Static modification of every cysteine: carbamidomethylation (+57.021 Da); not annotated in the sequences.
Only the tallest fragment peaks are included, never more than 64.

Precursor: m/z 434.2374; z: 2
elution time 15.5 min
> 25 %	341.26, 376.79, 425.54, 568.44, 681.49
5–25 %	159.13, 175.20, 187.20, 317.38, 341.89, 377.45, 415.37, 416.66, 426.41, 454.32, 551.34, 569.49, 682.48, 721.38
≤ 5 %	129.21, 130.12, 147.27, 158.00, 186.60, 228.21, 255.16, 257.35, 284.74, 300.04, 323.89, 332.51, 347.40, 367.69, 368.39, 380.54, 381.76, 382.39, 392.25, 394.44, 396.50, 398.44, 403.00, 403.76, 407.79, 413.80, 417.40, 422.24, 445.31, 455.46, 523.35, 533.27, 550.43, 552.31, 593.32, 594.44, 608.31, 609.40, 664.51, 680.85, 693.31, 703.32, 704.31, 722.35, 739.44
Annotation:
precursor-H2O++: 425.54
y7++: 376.79
y6++: 341.26
y5+: 568.44
y6+: 681.49
b7+: 721.38
y4+: 454.32
b2+: 187.20
y3+: 317.38
y6+ M+1: 682.48
a2+: 159.13
y5+ M+1: 569.49
b6+: 608.31
b7+ M+1: 722.35
y1+: 147.27
y1-H2O+: 129.21
y5-H2O+: 550.43
b6+ M+1: 609.40
y4+ M+1: 455.46
Best candidate: DALNHGIK - 99%
Calculated monoisotopic mass: 866.4610 Da
Error: -0.9 ppm
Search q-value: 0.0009

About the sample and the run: Sample organism: Verticillium longisporum. Recorded for this sample: strain: Vl43; material: culture supernatant (exoproteome); medium: simulated xylem medium; time: 4 days in test medium after 4 days pre-culture. The digest was prepared with trypsin. Precursors were fragmented using CID; instrument: LTQ Orbitrap Velos. Fragments were measured at unit resolution, so match them within 0.5 m/z.